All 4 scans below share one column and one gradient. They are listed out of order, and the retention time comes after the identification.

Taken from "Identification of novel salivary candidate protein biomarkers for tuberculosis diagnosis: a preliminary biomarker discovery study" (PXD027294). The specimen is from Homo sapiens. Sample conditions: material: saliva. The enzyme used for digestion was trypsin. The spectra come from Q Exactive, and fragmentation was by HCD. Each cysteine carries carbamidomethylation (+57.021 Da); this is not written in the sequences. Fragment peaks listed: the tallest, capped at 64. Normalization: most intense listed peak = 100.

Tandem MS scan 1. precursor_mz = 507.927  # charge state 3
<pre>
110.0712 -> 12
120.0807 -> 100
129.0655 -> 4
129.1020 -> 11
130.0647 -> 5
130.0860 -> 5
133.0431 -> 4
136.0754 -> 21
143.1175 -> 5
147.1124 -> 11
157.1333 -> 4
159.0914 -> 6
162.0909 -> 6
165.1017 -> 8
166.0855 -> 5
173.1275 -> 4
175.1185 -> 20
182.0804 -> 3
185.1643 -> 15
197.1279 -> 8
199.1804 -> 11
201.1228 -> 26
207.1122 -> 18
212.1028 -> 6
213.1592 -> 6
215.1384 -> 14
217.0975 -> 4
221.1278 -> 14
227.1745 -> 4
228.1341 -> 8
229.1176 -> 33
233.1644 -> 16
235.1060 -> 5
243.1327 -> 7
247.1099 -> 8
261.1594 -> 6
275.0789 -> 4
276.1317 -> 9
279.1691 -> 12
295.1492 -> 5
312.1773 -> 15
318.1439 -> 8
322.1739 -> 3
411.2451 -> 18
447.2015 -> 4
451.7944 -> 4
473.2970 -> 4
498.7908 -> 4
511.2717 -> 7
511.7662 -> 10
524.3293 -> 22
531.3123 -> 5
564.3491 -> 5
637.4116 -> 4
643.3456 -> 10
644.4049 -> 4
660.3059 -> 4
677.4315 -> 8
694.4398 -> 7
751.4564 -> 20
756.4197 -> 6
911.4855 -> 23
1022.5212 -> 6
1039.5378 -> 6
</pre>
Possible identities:
* FSTFQCGGILVHR (99%)
What each peak is: 175.1185 y_1, 312.1773 y_2, 411.2451 y_3, 524.3293 y_4, 637.4116 y_5, 694.4398 y_6, 751.4564 y_7, 911.4855 y_8, 1039.5378 y_9, 235.1060 b_2, 295.1492 y_2-NH3, 1022.5212 y_9-NH3, 511.7662 y_9-NH3^2, 217.0975 b_2-H2O, 318.1439 b_3-H2O, 207.1122 a_2, 185.1643 internal LV-CO, 199.1804 internal IL-CO, 213.1592 internal LV, 227.1745 internal IL, 228.1341 internal GGI, 275.0789 internal CGG, 276.1317 internal FQ, 110.0712 immonium H, 120.0807 immonium F, 133.0431 immonium C(cam)
RT (min): 49.0

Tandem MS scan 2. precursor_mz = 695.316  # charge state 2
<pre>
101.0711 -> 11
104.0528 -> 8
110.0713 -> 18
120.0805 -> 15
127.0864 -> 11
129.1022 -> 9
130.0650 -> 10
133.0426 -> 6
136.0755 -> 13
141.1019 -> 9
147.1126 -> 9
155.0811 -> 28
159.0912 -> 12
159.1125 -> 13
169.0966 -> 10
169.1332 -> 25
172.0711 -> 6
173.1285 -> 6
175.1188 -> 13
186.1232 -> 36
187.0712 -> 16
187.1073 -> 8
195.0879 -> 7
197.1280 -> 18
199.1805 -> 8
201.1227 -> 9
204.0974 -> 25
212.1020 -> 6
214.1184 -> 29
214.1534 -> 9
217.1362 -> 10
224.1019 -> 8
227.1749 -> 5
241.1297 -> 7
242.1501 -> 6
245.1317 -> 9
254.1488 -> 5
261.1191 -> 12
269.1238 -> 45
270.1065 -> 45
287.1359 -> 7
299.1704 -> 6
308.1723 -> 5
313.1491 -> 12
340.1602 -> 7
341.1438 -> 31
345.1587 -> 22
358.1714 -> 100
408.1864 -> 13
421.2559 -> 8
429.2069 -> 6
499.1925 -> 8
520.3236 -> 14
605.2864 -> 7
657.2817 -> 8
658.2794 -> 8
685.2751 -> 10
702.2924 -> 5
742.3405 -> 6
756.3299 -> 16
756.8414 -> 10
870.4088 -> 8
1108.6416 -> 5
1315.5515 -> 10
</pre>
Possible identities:
* QLGCGWATSAPGNA (99%)
What each peak is: 204.0974 y_2, 261.1191 y_3, 358.1714 y_4, 429.2069 y_5, 242.1501 b_2, 299.1704 b_3, 187.0712 y_2-NH3, 340.1602 y_4-H2O, 341.1438 y_4-NH3, 499.1925 b_5-NH3, 685.2751 b_6-NH3, 101.0711 a_1, 214.1534 a_2, 269.1238 internal PGN, 313.1491 internal SAPG, 133.0426 immonium C(cam), 159.0912 immonium W
RT (min): 46.3

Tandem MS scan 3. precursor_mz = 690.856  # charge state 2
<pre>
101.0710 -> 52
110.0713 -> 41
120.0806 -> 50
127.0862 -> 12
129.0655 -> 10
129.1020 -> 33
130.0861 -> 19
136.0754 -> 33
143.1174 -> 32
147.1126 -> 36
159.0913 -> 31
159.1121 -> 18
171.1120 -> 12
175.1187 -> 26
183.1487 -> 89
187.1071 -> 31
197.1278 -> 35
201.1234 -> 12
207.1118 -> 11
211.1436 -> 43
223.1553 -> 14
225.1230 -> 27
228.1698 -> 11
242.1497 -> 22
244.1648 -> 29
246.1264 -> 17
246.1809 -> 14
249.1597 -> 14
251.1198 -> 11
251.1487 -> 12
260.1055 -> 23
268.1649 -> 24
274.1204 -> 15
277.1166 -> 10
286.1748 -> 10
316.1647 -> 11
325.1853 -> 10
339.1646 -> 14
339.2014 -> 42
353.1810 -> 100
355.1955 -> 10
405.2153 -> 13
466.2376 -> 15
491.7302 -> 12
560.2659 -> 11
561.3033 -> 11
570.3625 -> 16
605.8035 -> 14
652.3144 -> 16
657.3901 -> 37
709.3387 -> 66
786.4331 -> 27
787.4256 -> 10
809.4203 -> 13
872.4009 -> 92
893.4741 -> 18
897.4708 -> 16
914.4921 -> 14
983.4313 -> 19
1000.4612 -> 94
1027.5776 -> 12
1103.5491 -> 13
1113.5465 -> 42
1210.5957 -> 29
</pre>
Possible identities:
* GLPLQYGWQYR (99%)
What each peak is: 175.1187 y_1, 466.2376 y_3, 652.3144 y_4, 709.3387 y_5, 872.4009 y_6, 1000.4612 y_7, 1113.5465 y_8, 1210.5957 y_9, 605.8035 y_9^2, 171.1120 b_2, 268.1649 b_3, 983.4313 y_7-NH3, 143.1174 a_2, 339.2014 internal PLQ, 101.0710 immonium Q, 136.0754 immonium Y, 159.0913 immonium W
RT (min): 60.9

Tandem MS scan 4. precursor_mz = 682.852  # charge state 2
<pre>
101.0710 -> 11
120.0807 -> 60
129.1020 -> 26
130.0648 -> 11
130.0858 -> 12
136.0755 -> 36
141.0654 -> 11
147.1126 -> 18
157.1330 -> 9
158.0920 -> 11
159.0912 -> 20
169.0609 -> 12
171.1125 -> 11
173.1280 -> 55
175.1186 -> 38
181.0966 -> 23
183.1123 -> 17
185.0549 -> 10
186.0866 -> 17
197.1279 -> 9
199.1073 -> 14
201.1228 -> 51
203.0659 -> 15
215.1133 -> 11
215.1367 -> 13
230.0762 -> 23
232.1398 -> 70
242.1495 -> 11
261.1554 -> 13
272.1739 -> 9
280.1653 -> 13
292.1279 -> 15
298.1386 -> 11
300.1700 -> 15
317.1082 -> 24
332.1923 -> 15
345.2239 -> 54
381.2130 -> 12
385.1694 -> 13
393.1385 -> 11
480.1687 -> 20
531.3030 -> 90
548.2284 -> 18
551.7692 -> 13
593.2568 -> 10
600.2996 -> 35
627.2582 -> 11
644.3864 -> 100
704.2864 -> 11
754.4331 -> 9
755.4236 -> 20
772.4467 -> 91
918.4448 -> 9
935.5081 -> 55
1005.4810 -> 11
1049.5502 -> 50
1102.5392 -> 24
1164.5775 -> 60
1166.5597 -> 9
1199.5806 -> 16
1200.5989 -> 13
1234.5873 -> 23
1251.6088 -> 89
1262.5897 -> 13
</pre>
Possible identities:
* ISDNYQLWLGR (99%)
What each peak is: 175.1186 y_1, 232.1398 y_2, 345.2239 y_3, 531.3030 y_4, 644.3864 y_5, 772.4467 y_6, 935.5081 y_7, 1049.5502 y_8, 1164.5775 y_9, 1251.6088 y_10, 201.1228 b_2, 593.2568 b_5, 158.0920 y_1-NH3, 215.1133 y_2-NH3, 755.4236 y_6-NH3, 1234.5873 y_10-NH3, 183.1123 b_2-H2O, 298.1386 b_3-H2O, 704.2864 b_6-NH3, 173.1280 a_2, 171.1125 internal LG, 185.0549 internal SD-H2O, 203.0659 internal SD, 230.0762 internal DN, 242.1495 internal QL, 272.1739 internal LW-CO, 292.1279 internal YQ, 300.1700 internal LW, 317.1082 internal SDN, 393.1385 internal DNY, 480.1687 internal SDNY, 101.0710 immonium Q, 136.0755 immonium Y, 159.0912 immonium W
RT (min): 60.3